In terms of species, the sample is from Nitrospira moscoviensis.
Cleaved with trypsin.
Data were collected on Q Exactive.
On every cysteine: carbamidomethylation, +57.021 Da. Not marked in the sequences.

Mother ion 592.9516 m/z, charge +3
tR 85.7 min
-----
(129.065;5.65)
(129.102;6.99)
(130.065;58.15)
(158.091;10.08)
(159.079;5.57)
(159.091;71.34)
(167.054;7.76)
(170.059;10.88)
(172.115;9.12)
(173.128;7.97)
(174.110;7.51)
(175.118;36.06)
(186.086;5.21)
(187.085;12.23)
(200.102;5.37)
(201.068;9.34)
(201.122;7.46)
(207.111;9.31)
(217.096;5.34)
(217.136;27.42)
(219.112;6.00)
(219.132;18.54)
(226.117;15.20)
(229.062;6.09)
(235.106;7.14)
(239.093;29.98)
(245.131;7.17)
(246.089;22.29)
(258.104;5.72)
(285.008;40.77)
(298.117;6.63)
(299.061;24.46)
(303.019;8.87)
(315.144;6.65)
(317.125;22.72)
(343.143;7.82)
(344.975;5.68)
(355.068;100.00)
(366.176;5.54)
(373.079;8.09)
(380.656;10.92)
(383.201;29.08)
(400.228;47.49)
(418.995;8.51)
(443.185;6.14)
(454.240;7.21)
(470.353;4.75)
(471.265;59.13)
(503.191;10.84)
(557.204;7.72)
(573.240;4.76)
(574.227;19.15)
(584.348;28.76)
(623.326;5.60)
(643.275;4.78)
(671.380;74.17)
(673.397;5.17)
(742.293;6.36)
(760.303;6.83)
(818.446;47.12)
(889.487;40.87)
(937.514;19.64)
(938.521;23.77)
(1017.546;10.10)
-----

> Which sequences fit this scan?
#1 MNAADAWQAFSIAPQR | 99%

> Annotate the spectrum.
[(175.118, "y1"), (400.228, "y3"), (471.265, "y4"), (584.348, "y5"), (671.380, "y6"), (818.446, "y7"), (889.487, "y8"), (1017.546, "y9"), (246.089, "b2"), (317.125, "b3"), (503.191, "b5"), (574.227, "b6"), (760.303, "b7"), (158.091, "y1-NH3"), (383.201, "y3-NH3"), (454.240, "y4-NH3"), (229.062, "b2-NH3"), (557.204, "b6-NH3"), (742.293, "b7-H2O"), (173.128, "internal-SI-CO"), (186.086, "internal-NA"), (200.102, "internal-QA"), (201.122, "internal-SI"), (207.111, "internal-FS-CO"), (217.096, "internal-FS-H2O"), (219.112, "internal-AF"), (226.117, "internal-PQ"), (235.106, "internal-FS"), (315.144, "internal-WQ"), (159.091, "W immonium")]

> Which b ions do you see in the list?
b2, b3, b5, b6 and b7.

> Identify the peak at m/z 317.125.
The signal at m/z 317.125 corresponds to b3, namely the first 3 residues (MNA), charge 1+.

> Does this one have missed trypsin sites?
The peptide contains none.

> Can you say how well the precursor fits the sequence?
Calculated m/z 592.9544 implies an error of -4.7 ppm.